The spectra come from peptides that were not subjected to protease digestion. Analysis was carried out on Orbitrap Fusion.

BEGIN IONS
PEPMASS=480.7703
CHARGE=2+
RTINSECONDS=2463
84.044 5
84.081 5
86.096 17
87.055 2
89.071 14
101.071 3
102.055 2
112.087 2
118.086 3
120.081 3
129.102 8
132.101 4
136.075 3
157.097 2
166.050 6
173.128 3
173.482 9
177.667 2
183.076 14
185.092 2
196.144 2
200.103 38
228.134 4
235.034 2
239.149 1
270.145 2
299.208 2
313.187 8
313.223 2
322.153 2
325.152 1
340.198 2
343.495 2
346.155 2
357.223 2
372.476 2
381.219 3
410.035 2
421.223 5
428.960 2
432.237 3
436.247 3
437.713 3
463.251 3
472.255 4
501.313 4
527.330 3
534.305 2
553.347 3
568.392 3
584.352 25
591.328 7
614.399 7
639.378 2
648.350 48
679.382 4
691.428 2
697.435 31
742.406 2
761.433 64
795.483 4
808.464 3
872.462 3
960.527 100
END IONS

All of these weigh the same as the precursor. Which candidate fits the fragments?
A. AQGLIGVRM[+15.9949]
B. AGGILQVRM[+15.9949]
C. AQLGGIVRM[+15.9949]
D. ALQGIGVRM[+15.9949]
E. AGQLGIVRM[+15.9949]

Answer: C
Matched ions (b and y): 8 for A, 4 for B, 11 for C, 7 for D and 6 for E.

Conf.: 99%
Interpreted peaks:
322.153  y(2)
421.223  y(3)
534.305  y(4)
591.328  y(5)
648.350  y(6)
761.433  y(7)
381.219  y(7) 2+
200.103  b(2)
313.187  b(3)
639.378  b(7)
795.483  b(8)
102.055  y(1)-CH4SO
357.223  y(3)-CH4SO
527.330  y(5)-CH4SO
584.352  y(6)-CH4SO
697.435  y(7)-CH4SO
872.462  y(8)-NH3
183.076  b(2)-NH3
472.255  precursor-NH3 2+
960.527  precursor
228.134  int LGG
84.044  imm Q-NH3
86.096  imm L/I
101.071  imm Q
112.087  imm R-NH3